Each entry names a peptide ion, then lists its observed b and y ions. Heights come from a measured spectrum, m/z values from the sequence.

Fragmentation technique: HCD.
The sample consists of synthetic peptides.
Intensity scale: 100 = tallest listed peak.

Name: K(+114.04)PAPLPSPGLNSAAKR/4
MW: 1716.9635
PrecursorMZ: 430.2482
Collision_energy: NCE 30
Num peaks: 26
175.119 8 y_1
254.648 11 b_4²⁺
303.214 1 y_2
305.179 10 y_9³⁺
323.685 3 y_6²⁺
340.198 5 b_2
359.716 3 b_6²⁺
366.540 6 y_11³⁺
374.251 6 y_3
380.227 3 y_7²⁺
408.738 12 y_8²⁺
411.235 39 b_3
445.288 5 y_4
457.264 100 y_9²⁺
500.780 22 y_10²⁺
508.288 23 b_4
532.320 10 y_5
549.307 15 y_11²⁺
605.849 1 y_12²⁺
621.372 44 b_5
646.363 21 y_6
759.447 6 y_7
805.457 1 b_7
816.469 17 y_8
913.521 9 y_9
1000.553 2 y_10

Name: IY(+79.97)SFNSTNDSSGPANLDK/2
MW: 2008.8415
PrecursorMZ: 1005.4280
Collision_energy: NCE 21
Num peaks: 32
147.113 21 y_1
262.140 34 y_2
357.121 100 b_2
375.224 37 y_3
444.153 37 b_3
489.267 34 y_4
591.221 51 b_4
657.357 36 y_6
705.264 74 b_5
714.378 72 y_7
792.296 18 b_6
801.410 41 y_8
827.371 34 y_16²⁺
888.442 54 y_9
893.344 15 b_7
948.886 17 y_17²⁺
1003.469 37 y_10
1007.387 8 b_8
1117.512 49 y_11
1122.414 42 b_9
1209.446 19 b_10
1218.560 48 y_12
1296.478 14 b_11
1305.592 89 y_13
1353.500 8 b_12
1419.635 43 y_14
1521.589 15 b_14
1566.703 14 y_15
1635.632 15 b_15
1653.735 57 y_16
1748.716 8 b_16
1863.743 7 b_17

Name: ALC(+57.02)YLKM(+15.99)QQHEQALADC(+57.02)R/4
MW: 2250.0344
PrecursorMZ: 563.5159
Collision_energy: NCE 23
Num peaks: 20
185.128 12 b_2
261.110 3 y_4²⁺
317.652 3 y_5²⁺
335.150 11 y_2
345.159 5 b_3
450.177 9 y_3
516.243 4 b_12³⁺
521.214 28 y_4
539.922 5 b_13³⁺
544.252 3 y_13³⁺
581.947 4 y_14³⁺
634.298 4 y_5
636.301 21 y_15³⁺
689.645 100 y_16³⁺
705.335 2 y_6
727.340 5 y_17³⁺
751.827 2 y_12²⁺
773.861 10 b_12²⁺
809.379 37 b_13²⁺
865.921 5 b_14²⁺

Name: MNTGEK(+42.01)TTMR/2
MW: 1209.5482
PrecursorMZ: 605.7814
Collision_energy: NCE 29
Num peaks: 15
175.119 16 y_1
246.091 51 b_2
306.159 10 y_2
339.684 1 y_5²⁺
347.138 15 b_3
404.205 2 y_6²⁺
407.207 19 y_3
432.716 9 y_7²⁺
483.240 26 y_8²⁺
508.255 52 y_4
678.360 55 y_5
807.403 26 y_6
864.424 98 y_7
965.472 100 y_8
1079.515 27 y_9

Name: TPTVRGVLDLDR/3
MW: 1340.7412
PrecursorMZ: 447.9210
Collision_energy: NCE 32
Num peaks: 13
175.119 19 y_1
199.108 7 b_2
290.146 3 y_2
403.230 24 y_3
472.270 3 y_8²⁺
518.257 20 y_4
521.804 20 y_9²⁺
572.328 100 y_10²⁺
612.346 6 b_6
620.854 48 y_11²⁺
631.341 9 y_5
711.415 1 b_7
787.431 5 y_7

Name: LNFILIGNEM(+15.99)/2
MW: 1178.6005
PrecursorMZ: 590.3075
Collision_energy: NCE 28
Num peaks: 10
166.053 35 y_1
228.134 44 b_2
295.096 50 y_2
375.203 61 b_3
466.160 100 y_4
488.287 53 b_4
579.244 32 y_5
601.371 54 b_5
692.328 36 y_6
952.481 14 y_8

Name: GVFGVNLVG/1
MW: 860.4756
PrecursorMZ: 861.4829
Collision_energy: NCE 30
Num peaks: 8
157.097 9 b_2
175.108 4 y_2
304.166 65 b_3
361.187 100 b_4
460.255 91 b_5
574.298 20 b_6
687.382 45 b_7
786.451 46 b_8

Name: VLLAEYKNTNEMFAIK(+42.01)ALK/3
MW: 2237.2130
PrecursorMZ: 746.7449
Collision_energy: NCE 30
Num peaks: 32
147.113 12 y_1
213.160 100 b_2
260.197 9 y_2
326.244 23 b_3
331.234 18 y_3
397.281 7 b_4
416.768 5 y_7²⁺
501.340 32 y_4
526.324 5 b_5
573.811 1 b_10²⁺
614.424 25 y_5
638.333 13 b_11²⁺
685.461 52 y_6
689.387 3 b_6
775.424 17 y_13²⁺
817.482 1 b_7
832.529 67 y_7
856.956 27 y_14²⁺
921.477 16 y_15²⁺
931.525 3 b_8
956.995 50 y_16²⁺
963.570 32 y_8
1013.538 68 y_17²⁺
1032.572 3 b_9
1070.080 8 y_18²⁺
1092.612 14 y_9
1206.655 8 y_10
1275.658 8 b_11
1307.703 9 y_11
1406.698 3 b_12
1421.746 16 y_12
1549.841 3 y_13

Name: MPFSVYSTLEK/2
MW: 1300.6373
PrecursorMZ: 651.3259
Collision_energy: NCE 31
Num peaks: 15
147.113 13 y_1
229.101 13 b_2
276.155 10 y_2
376.169 30 b_3
389.239 9 y_3
463.201 8 b_4
490.287 9 y_4
562.269 4 b_5
577.319 27 y_5
585.806 67 y_10²⁺
740.383 56 y_6
839.451 27 y_7
926.483 100 y_8
1073.551 72 y_9
1170.604 39 y_10

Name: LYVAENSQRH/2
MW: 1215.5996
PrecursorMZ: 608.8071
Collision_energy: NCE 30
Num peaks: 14
156.077 15 y_1
277.155 100 b_2
312.178 9 y_2
376.223 19 b_3
421.199 26 y_7²⁺
440.236 9 y_3
470.733 58 y_8²⁺
527.268 16 y_4
552.265 27 y_9²⁺
641.311 27 y_5
770.354 37 y_6
841.391 84 y_7
940.460 68 y_8
1061.537 13 b_9

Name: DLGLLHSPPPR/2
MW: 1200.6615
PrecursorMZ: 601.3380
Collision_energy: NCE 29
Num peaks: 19
175.119 11 y_1
229.118 12 b_2
272.172 6 y_2
286.140 55 b_3
345.688 37 y_6²⁺
369.224 13 y_3
399.224 42 b_4
402.230 18 y_7²⁺
458.772 9 y_8²⁺
466.277 100 y_4
487.283 31 y_9²⁺
512.308 12 b_5
543.825 26 y_10²⁺
553.309 96 y_5
649.367 27 b_6
690.368 94 y_6
736.399 31 b_7
803.452 48 y_7
973.558 17 y_9